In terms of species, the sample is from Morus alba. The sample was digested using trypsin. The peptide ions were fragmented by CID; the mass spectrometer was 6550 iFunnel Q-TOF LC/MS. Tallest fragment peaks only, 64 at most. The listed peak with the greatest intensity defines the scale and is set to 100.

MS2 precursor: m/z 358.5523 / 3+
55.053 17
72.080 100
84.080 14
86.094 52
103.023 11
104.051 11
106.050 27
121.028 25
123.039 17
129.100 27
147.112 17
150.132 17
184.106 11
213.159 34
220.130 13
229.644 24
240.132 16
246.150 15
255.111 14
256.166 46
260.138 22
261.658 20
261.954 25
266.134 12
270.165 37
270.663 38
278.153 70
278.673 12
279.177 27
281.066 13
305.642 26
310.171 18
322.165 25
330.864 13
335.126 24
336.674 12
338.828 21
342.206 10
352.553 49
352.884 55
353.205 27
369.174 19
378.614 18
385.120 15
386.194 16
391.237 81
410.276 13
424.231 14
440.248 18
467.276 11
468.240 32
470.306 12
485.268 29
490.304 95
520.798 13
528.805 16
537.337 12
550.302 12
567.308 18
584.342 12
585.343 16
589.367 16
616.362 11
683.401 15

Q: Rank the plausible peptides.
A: QKEVVVLMK, 0.99

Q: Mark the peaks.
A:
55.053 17 n/a
72.080 100 imm V
84.080 14 imm K-NH3
86.094 52 imm L/I
103.023 11 n/a
104.051 11 imm M
106.050 27 n/a
121.028 25 n/a
123.039 17 n/a
129.100 27 n/a
147.112 17 y1+
150.132 17 n/a
184.106 11 n/a
213.159 34 int VL
220.130 13 n/a
229.644 24 n/a
240.132 16 b2-NH3+
246.150 15 n/a
255.111 14 n/a
256.166 46 n/a
260.138 22 n/a
261.658 20 n/a
261.954 25 n/a
266.134 12 n/a
270.165 37 n/a
270.663 38 n/a
278.153 70 y2+
278.673 12 n/a
279.177 27 n/a
281.066 13 n/a
305.642 26 n/a
310.171 18 n/a
322.165 25 n/a
330.864 13 n/a
335.126 24 n/a
336.674 12 n/a
338.828 21 n/a
342.206 10 b6++
352.553 49 prec-H2O+++
352.884 55 prec-H2O+++ iso1
353.205 27 n/a
369.174 19 b3-NH3+
378.614 18 n/a
385.120 15 n/a
386.194 16 n/a
391.237 81 y3+
410.276 13 n/a
424.231 14 n/a
440.248 18 n/a
467.276 11 n/a
468.240 32 b4-NH3+
470.306 12 n/a
485.268 29 b4+
490.304 95 y4+
520.798 13 n/a
528.805 16 n/a
537.337 12 n/a
550.302 12 n/a
567.308 18 b5-NH3+
584.342 12 b5+
585.343 16 n/a
589.367 16 y5+
616.362 11 n/a
683.401 15 b6+

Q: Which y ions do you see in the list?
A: y1, y2, y3, y4 and y5.

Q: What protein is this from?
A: MaUSP1-like protein (A0A9E8MGS8), residues 93 to 101 (shared; other genes: 1).

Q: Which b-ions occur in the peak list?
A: b4, b5 and b6.